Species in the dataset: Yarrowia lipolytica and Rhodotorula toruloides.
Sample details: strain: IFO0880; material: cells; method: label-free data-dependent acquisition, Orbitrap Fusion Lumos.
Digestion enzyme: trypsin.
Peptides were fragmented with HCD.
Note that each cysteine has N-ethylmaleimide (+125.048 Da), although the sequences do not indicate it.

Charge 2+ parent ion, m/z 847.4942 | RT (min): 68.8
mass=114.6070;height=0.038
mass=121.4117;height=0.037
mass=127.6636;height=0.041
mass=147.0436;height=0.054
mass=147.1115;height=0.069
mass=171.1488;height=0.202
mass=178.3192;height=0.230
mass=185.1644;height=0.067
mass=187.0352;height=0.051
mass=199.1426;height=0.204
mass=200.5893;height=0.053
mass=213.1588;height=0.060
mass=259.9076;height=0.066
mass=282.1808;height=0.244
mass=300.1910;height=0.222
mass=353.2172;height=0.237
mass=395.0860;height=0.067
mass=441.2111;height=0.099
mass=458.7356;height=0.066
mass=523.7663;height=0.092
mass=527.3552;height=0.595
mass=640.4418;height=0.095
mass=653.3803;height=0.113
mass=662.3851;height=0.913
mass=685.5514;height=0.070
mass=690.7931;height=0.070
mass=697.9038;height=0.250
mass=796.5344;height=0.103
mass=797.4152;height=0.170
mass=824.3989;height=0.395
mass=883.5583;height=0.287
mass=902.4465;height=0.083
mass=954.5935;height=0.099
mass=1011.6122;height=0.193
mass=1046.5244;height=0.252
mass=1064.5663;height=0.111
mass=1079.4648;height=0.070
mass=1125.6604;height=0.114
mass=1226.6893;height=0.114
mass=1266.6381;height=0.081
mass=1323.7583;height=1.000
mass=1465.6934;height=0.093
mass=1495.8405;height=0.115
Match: VVTAPTNGASGVIPAVLK (prob. 99%)
PTMs: none
Theoretical neutral mass: 1692.9774 Da
Mass error: -2.1 ppm
Backbone bonds with an ion: 12 of 17
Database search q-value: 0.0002
Observed mass: 1692.974 Da
Residues whose order the peaks leave open: G11-V12, P14-L17
Fragment annotation: y1 +K (147.1115); y5 (527.3552); y6 +I (640.4418); y8 +GV (796.5344); y9 +S (883.5583); y10 +A (954.5935); y11 +G (1011.6122); y12 +N (1125.6604); y13 +T (1226.6893); y14 +P (1323.7583); y14(2+) (662.3851); y15(2+) +A (697.9038); y16 +T (1495.8405); b2 +VV (199.1426); b3 +T (300.1910); y14-H2O(2+) (653.3803); b3-H2O (282.1808); b4-H2O (353.2172); a2 (171.1488); int VI-CO (185.1644); int VI (213.1588); int PTNGA (441.2111)